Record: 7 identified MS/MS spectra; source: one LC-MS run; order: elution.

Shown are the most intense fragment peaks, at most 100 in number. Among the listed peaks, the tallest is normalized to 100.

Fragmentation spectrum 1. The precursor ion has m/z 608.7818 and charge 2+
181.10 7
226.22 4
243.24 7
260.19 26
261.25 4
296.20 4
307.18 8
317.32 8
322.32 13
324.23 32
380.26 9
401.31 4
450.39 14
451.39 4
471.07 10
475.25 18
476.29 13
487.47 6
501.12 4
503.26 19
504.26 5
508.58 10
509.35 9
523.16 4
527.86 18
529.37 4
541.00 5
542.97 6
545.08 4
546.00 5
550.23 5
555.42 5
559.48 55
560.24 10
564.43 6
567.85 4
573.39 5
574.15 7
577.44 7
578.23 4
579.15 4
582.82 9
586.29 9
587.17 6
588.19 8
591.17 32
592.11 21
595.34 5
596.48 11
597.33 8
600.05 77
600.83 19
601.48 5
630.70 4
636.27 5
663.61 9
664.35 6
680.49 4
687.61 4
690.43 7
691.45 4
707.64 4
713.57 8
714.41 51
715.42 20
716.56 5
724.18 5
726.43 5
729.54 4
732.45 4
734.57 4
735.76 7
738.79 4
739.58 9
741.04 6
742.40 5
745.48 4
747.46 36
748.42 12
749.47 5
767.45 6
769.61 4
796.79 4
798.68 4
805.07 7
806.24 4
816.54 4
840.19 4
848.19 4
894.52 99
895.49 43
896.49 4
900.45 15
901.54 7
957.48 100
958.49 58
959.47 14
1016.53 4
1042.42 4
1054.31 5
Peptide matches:
1) VC(cam)GWTYQFR	99%
Share of listed intensity explained: 42%
Ion assignments:
y2 322.32
y3 450.39
y4++ 307.18
y5 714.41
y6 900.45
y7 957.48
y8++ 559.48
b2 260.19
b3 317.32
b4 503.26
b6 767.45
b8 1042.42
b5-H2O 586.29
a4 475.25
precursor-H2O++ 600.05
y3 iso1 451.39
b4 iso1 504.26
y5 iso1 715.42
y6 iso1 901.54
y7 iso1 958.49

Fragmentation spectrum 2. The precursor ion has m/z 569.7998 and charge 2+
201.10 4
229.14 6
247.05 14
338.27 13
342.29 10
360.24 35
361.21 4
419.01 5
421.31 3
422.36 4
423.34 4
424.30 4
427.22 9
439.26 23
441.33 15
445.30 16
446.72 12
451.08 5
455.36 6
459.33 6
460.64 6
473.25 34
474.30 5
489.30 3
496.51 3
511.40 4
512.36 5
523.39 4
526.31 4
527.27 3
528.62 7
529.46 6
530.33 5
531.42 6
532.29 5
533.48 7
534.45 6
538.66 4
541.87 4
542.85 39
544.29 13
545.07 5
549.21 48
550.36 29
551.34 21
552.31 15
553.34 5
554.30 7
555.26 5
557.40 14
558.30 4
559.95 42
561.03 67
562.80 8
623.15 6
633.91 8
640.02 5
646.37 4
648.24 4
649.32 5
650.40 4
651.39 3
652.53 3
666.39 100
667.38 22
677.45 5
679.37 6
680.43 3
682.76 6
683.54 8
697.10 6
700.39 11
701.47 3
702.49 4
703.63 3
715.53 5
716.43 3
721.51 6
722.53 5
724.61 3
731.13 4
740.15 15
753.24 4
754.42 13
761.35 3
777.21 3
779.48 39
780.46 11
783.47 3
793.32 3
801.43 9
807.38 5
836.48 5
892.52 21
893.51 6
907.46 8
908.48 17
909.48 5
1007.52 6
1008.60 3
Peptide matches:
1) MDLLVQTYR	99%
Share of listed intensity explained: 46%
Ion assignments:
y2 338.27
y3 439.26
y5 666.39
y6 779.48
y7 892.52
y7++ 446.72
y8 1007.52
b2 247.05
b3 360.24
b4 473.25
b6 700.39
b7 801.43
y5-NH3 649.32
b2-H2O 229.14
b3-H2O 342.29
b4-H2O 455.36
b5-H2O 554.30
b7-H2O 783.47
a4 445.30
precursor-H2O++ 561.03
b3 iso1 361.21
b4 iso1 474.30
y5 iso1 667.38
b6 iso1 701.47
y6 iso1 780.46
y7 iso1 893.51
y8 iso1 1008.60

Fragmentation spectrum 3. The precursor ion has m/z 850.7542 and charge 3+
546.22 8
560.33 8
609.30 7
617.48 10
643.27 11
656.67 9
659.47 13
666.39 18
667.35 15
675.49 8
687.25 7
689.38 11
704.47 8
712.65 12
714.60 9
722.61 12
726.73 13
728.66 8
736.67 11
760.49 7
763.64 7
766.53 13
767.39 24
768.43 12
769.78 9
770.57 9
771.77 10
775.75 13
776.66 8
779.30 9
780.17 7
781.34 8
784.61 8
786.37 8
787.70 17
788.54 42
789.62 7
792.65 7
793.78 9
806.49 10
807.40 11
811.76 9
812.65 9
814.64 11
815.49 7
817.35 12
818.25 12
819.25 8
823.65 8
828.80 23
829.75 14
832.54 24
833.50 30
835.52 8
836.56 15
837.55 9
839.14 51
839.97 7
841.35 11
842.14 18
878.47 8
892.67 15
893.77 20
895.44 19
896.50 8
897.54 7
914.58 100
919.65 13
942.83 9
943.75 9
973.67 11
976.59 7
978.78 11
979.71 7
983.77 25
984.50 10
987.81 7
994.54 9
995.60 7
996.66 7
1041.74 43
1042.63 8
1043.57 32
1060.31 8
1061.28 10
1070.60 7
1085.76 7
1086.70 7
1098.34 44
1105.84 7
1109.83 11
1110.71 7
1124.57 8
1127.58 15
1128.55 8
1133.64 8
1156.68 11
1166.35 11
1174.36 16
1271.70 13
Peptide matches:
1) NKPDSNQLLVENAGSFFEEVQGK	99%
Share of listed intensity explained: 10%
Ion assignments:
y5 560.33
y6 689.38
y7 836.56
y8 983.77
y9 1070.60
y10 1127.58
b21++ 1174.36
b13++ or y13-H2O++ 712.65
y7 iso1 837.55
y10 iso1 1128.55

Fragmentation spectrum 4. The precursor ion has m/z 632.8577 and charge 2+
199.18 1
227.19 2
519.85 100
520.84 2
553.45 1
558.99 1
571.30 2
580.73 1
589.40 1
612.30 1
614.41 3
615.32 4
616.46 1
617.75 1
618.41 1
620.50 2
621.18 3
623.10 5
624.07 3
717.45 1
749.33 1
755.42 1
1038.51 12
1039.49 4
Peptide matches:
1) LIPWLAFGGYK	90%
Share of listed intensity explained: 76%
Ion assignments:
y9 1038.51
y9++ 519.85
b2 227.19
a2 199.18
y9 iso1 1039.49

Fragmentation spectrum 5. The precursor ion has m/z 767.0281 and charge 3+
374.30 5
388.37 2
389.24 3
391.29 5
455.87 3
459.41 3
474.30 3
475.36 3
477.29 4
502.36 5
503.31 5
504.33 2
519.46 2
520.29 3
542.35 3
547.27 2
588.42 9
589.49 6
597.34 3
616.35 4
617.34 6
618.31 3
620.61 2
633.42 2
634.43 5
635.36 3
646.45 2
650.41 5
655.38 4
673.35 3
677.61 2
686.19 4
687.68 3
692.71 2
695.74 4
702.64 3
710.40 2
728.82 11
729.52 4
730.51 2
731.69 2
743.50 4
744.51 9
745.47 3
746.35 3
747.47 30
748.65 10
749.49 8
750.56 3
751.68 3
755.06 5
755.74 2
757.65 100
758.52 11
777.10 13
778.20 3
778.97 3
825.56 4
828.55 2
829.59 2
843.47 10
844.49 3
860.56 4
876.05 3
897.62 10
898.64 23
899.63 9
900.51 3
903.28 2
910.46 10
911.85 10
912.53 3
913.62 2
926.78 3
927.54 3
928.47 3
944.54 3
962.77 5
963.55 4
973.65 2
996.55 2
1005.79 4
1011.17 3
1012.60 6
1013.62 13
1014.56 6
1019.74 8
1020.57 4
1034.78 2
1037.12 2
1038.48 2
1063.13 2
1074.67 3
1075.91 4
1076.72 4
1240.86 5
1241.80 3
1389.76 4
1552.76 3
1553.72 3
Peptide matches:
1) FIDTPGLVDGDMQYPFDVNR	99%
Share of listed intensity explained: 25%
Ion assignments:
y3 388.37
y5 650.41
y6 747.47
y7 910.46
y8 1038.48
y12++ 728.82
y16++ 911.85
y18++ 1019.74
y19++ 1076.72
b4 477.29
b7 744.51
b8 843.47
b13 1389.76
b14 1552.76
b14++ 777.10
b7 iso1 745.47
y6 iso1 748.65
b8 iso1 844.49
b14 iso1 1553.72

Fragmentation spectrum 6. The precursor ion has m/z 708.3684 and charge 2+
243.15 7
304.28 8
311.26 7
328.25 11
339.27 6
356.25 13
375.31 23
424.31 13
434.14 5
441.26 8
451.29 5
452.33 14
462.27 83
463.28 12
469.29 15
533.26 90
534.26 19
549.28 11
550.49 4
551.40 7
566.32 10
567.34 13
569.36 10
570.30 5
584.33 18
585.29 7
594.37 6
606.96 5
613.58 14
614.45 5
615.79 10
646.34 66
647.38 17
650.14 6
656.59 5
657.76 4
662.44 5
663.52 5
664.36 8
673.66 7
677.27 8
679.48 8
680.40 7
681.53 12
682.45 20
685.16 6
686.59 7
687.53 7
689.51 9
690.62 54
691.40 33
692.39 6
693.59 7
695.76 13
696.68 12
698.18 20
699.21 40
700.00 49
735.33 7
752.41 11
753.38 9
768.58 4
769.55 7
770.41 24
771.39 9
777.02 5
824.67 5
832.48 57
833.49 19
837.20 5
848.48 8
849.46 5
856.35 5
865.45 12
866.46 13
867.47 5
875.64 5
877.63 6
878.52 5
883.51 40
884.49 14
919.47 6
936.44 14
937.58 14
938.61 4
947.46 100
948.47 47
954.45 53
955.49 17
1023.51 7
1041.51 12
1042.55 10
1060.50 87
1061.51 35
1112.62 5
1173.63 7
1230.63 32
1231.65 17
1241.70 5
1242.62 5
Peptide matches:
1) GQGLLDWLASAER	99%
Share of listed intensity explained: 69%
Ion assignments:
y2 304.28
y3 375.31
y4 462.27
y5 533.26
y6 646.34
y7 832.48
y8 947.46
y9 1060.50
y10 1173.63
y11 1230.63
y11++ 615.79
b3 243.15
b4 356.25
b5 469.29
b6 584.33
b7 770.41
b8 883.51
b9 954.45
b10 1041.51
b11 1112.62
b12 1241.70
b4-NH3 339.27
b5-H2O 451.29
b5-NH3 452.33
b6-H2O 566.32
b6-NH3 567.34
b7-H2O 752.41
b8-H2O 865.45
b8-NH3 866.46
b9-H2O 936.44
b10-H2O 1023.51
a4 328.25
a5 441.26
precursor-H2O++ 699.21
y4 iso1 463.28
y5 iso1 534.26
b6 iso1 585.29
y6 iso1 647.38
b7 iso1 771.39
y7 iso1 833.49
b8-NH3 iso1 867.47
b8 iso1 884.49
y8 iso1 948.47
b9 iso1 955.49
y9 iso1 1061.51
y11 iso1 1231.65
b12 iso1 1242.62

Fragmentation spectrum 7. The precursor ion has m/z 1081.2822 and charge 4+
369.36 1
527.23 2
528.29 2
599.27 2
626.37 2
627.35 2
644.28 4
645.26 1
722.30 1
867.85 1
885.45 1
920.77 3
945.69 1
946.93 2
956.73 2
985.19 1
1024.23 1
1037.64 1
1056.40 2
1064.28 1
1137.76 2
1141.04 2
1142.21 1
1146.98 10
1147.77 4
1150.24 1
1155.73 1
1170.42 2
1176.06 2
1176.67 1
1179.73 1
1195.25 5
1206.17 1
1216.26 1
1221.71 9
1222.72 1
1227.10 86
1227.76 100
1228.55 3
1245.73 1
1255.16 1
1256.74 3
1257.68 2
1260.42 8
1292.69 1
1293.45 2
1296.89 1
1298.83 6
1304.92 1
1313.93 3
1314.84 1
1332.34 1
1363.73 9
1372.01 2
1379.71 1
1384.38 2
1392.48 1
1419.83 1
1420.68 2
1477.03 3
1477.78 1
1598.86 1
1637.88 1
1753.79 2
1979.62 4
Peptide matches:
1) WSGVDVPGSPFQINIVDTQQELEQVLHDASFAQSSVTHR	90%
Share of listed intensity explained: 36%
Ion assignments:
y23++ 1313.93
y26++ 1477.03
y30+++ 1146.98
y33+++ 1227.10
y34+++ 1260.42
b6 644.28
b5-H2O 527.23
b6 iso1 645.26

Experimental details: Sample species: Magallana gigas. Sample details: material: gill mitochondria; extract: phosphoprotein-enriched mitochondrial proteins. Proteolytic enzyme: trypsin. Method used for fragmentation: CID. The fragment scans are low resolution (about ±0.5 m/z).